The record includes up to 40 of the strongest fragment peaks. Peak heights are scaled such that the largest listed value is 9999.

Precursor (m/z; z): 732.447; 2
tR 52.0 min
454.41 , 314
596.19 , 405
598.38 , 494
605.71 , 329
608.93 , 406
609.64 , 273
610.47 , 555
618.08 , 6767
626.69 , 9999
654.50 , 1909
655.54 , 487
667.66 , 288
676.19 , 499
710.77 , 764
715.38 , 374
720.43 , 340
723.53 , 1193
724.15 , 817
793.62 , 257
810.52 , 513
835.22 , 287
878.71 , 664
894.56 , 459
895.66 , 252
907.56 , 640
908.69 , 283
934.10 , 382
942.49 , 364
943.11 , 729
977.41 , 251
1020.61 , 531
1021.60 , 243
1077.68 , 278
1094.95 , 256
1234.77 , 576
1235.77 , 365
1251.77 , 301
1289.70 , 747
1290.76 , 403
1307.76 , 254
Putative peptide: LVPGWTRPIVIGR
How sure: firm
Modified residues: none
Chemical formula: C69H114N20O15
Calculated monoisotopic mass: 1462.8773 Da
Explained intensity: 52%
Backbone bonds with an ion: 5 of 12
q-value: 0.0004
Residues whose order the peaks leave open: L1-V2, P3-R7, V10-G12
Fragment ions: 654.50 [y6] | 1251.77 [y11] | 626.69 [y11²⁺] | 907.56 [b8] | 1020.61 [b9] | 1289.70 [b12] | 894.56 [y8-NH3] | 1234.77 [y11-NH3] | 723.53 [p-H2O²⁺] | 655.54 [y6 isotope] | 895.66 [y8-NH3 isotope] | 908.69 [b8 isotope] | 1021.60 [b9 isotope] | 1235.77 [y11-NH3 isotope] | 1290.76 [b12 isotope]

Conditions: The sample is from Magallana gigas. Recorded for this sample: material: gill mitochondria. The enzyme used for digestion was trypsin. The technique used to fragment the peptides was CID. Fragment tolerance: 0.5 m/z.